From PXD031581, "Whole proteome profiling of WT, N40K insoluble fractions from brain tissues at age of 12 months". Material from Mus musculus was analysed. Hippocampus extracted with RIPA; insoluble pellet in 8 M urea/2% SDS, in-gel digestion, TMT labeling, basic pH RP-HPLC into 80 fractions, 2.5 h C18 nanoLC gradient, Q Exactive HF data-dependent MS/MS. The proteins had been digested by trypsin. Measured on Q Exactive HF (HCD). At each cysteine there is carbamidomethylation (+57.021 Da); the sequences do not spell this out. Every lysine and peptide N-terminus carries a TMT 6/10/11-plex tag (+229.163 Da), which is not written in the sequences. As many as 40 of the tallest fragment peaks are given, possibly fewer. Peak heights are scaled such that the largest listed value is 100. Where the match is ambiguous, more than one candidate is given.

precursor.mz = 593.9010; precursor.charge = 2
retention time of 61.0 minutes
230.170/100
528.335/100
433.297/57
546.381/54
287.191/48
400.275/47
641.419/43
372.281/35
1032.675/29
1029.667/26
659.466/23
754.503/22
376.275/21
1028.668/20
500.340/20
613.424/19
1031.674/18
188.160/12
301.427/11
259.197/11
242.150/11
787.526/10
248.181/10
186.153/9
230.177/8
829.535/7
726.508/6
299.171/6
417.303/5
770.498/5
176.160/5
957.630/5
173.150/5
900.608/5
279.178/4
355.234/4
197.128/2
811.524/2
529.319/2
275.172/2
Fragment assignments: 376.275 is y(1), 433.297 is y(2), 546.381 is y(3), 659.466 is y(4), 787.526 is y(5), 900.608 is y(6), 287.191 is b(1), 400.275 is b(2), 528.335 is b(3), 641.419 is b(4), 754.503 is b(5), 811.524 is b(6), 770.498 is y(5)-NH3, 259.197 is a(1), 372.281 is a(2), 500.340 is a(3), 613.424 is a(4), 726.508 is a(5), 242.150 is internal-LQ, 355.234 is internal-LQI, 230.170 is tag ion
Putative IDs: {"GLQILGK": 0.99}
Calculated mass: 1185.7851 Da; Mass error: +2.0 ppm; Intensity explained: 77%; Backbone bonds with an ion: 6 of 6; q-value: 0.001; Observed mass: 1185.787 Da